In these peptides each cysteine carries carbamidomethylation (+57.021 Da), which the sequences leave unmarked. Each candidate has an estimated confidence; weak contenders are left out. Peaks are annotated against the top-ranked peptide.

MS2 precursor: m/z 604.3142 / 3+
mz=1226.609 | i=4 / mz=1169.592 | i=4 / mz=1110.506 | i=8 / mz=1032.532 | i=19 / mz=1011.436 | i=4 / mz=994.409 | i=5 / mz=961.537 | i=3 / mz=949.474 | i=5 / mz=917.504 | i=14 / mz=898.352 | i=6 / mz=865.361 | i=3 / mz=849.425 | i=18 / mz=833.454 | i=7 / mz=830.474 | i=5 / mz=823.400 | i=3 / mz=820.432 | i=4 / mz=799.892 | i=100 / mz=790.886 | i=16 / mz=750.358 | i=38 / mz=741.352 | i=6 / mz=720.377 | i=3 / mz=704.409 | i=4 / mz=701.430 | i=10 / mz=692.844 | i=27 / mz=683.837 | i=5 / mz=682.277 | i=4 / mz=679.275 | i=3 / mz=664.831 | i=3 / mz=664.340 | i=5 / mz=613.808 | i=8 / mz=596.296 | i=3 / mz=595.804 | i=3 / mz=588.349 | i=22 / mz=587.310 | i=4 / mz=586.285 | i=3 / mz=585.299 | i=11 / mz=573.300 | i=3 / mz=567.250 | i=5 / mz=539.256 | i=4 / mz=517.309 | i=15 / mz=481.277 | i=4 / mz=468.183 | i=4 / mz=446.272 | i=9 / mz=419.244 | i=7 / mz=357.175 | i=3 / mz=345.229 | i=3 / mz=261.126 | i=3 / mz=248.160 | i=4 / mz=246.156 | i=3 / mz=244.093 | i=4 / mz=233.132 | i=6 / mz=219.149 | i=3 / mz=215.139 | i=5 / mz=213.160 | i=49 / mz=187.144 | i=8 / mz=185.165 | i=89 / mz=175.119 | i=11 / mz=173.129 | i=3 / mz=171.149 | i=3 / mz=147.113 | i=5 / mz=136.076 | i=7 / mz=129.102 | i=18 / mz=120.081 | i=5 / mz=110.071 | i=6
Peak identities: y1 (175.12); y2 (246.16); y4 (446.27); y5 (517.31); y6 (588.35); y7 (701.43); y8 (830.47); y9 (917.50); y10 (1032.53); y11 (1169.59); y11++ (585.30); y12 (1226.61); y12++ (613.81); y13++ (664.34); y14++ (692.84); y15++ (750.36); y16++ (799.89); y17++ (849.43); b2 (213.16); b11 (1110.51); y14-H2O++ (683.84); y15-H2O++ (741.35); y16-H2O++ (790.89); a2 (185.17); immonium H (110.07)
Leading candidate: IVVDGTGHDSEIAATVAR
Match probability: 99%
Monoisotopic mass: 1809.9221 Da
Mass error: -0.7 ppm
Taxon: Bacteroides intestinalis
Measured neutral mass: 1809.921 Da

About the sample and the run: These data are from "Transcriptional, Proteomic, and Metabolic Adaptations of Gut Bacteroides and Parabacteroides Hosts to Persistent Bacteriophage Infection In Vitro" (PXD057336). Proteolysis was carried out with trypsin. Instrument: Orbitrap Exploris 480; fragmentation: HCD.